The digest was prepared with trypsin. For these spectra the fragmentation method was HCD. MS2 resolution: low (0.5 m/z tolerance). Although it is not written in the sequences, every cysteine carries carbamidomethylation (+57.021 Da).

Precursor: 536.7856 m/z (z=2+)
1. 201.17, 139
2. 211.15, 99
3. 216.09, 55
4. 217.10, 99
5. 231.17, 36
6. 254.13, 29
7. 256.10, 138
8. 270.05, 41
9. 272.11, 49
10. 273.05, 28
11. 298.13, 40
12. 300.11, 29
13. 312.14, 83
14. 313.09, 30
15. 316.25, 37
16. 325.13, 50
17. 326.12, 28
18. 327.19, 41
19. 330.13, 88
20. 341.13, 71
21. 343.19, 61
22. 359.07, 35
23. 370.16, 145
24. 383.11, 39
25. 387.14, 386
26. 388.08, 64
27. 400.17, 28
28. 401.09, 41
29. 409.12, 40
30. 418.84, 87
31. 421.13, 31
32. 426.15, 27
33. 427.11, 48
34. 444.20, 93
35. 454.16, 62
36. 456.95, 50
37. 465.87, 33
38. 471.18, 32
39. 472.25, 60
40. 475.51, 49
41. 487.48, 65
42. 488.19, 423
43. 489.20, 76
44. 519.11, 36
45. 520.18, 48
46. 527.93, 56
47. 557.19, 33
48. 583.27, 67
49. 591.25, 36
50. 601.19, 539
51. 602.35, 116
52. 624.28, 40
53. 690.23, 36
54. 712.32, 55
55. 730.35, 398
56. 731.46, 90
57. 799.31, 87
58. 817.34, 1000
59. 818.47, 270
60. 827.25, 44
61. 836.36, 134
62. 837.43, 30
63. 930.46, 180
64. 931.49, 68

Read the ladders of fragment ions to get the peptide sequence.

The uncharged mass of the precursor at m/z 536.7856 (2+) is 1071.557 Da.

y series, read from the C-terminus, starting from water plus a proton (19.018):
y 387.14: +368.12 = a gap, not read here
y 488.19: +101.05 = T
y 601.19: +113.00 = L/I
y 730.35: +129.16 = E
y 817.34: +86.99 = S
y 930.46: +113.12 = L/I
How far from the last y ion to MH+? 142.10 = a gap consistent with A + A

For the b series, read from the N-terminus and start from a proton (1.007):
b 256.10: +255.09 = a gap that fits R + V (order open)
b 343.19: +87.09 = S
b 472.25: +129.06 = E

That gives {142.10}LSELT{368.12}; these steps do not settle the rest. Leu and Ile weigh the same, so both are written L.

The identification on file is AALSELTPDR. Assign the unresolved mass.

- AA: calculated 142.074, observed 142.10
- PDR: calculated 368.181, observed 368.12
Total: 1071.556 Da calculated, 1071.557 Da from the precursor.

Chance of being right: 0.99
Matched peaks:
387.14 → y3
488.19 → y4
601.19 → y5
730.35 → y6
817.34 → y7
409.12 → y7^2
930.46 → y8
256.10 → b3
343.19 → b4
472.25 → b5
272.11 → y2-18
370.16 → y3-17
471.18 → y4-17
583.27 → y5-18
712.32 → y6-18
799.31 → y7-18
325.13 → b4-18
454.16 → b5-18
444.20 → a5
388.08 → y3 isotope
489.20 → y4 isotope
602.35 → y5 isotope
731.46 → y6 isotope
818.47 → y7 isotope
931.49 → y8 isotope